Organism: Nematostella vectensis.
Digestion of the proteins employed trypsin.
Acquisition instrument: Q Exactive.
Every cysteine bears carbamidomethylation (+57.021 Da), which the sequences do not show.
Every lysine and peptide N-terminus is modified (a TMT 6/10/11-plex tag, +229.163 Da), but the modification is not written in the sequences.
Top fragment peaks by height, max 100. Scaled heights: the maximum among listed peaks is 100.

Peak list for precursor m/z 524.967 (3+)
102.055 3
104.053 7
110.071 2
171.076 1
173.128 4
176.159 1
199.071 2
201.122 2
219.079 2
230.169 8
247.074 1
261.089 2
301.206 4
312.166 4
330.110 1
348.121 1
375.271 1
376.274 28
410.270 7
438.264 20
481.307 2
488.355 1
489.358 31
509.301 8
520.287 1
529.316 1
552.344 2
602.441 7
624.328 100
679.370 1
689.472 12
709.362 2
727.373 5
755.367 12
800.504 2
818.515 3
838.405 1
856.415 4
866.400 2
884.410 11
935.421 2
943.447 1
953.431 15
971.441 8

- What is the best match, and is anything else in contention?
  AHADMESLLK
Confidence: 99%

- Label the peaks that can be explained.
  376.27 -> y1, 489.36 -> y2, 602.44 -> y3, 689.47 -> y4, 818.52 -> y5, 301.21 -> b1, 438.26 -> b2, 509.30 -> b3, 624.33 -> b4, 755.37 -> b5, 884.41 -> b6, 971.44 -> b7, 800.50 -> y5-H2O, 866.40 -> b6-H2O, 953.43 -> b7-H2O, 410.27 -> a2, 481.31 -> a3, 727.37 -> a5, 856.42 -> a6, 943.45 -> a7, 173.13 -> internal-SL-CO, 201.12 -> internal-SL, 219.08 -> internal-DM-CO, 247.07 -> internal-DM, 261.09 -> internal-ME, 330.11 -> internal-MES-H2O, 348.12 -> internal-MES, 102.06 -> imm. E, 104.05 -> imm. M, 110.07 -> imm. H, 230.17 -> cleaved tag